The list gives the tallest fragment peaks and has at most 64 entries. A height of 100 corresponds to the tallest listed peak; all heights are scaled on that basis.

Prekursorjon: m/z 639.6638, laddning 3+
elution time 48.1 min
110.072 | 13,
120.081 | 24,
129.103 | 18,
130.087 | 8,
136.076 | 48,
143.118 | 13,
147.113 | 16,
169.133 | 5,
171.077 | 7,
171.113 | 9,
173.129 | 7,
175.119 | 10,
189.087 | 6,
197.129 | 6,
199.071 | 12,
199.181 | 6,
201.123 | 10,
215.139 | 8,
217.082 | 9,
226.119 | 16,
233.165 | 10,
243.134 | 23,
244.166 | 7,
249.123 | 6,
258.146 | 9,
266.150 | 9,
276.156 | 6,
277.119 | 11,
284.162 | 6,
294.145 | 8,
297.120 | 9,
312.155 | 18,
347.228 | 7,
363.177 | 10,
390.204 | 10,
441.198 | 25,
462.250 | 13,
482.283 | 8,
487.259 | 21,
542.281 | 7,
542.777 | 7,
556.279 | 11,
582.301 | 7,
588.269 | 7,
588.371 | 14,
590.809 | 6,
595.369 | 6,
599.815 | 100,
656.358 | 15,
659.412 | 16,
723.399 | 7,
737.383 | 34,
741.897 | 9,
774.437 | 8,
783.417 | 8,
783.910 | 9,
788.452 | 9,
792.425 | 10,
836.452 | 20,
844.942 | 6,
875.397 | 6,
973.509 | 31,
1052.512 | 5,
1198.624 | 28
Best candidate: ESLEFIPQHVGAFSVEK [very high]
Modified residues: none; Chemical formula: C88H133N21O27; Calculated mass: 1915.9680 Da; Protein's organism: Homo sapiens; Precursor neutral mass: 1915.970 Da
Peaks accounted for:
- H immonium, 110.072
- F immonium, 120.081
- y1-H2O, 129.103
- y1-NH3, 130.087
- y1, 147.113
- internal-SL-CO, 173.129
- a2, 189.087
- b2-H2O, 199.071
- internal-SL, 201.123
- internal-LE-CO, 215.139
- b2, 217.082
- internal-PQ, 226.119
- internal-LE, 243.134
- internal-EF-CO, 249.123
- y2-H2O, 258.146
- y2, 276.156
- internal-EF, 277.119
- b3-H2O, 312.155
- internal-PQH, 363.177
- internal-LEF, 390.204
- b4-H2O, 441.198
- y9++, 487.259
- y10-H2O++, 542.281
- y10-NH3++, 542.777
- b5-H2O, 588.269
- b10++, 590.809
- y11++, 599.815
- y12++, 656.358
- y7, 737.383
- y8, 836.452
- y9, 973.509
- y11, 1198.624

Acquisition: The sample was taken from Homo sapiens. Tandem mass spectra were obtained by HCD.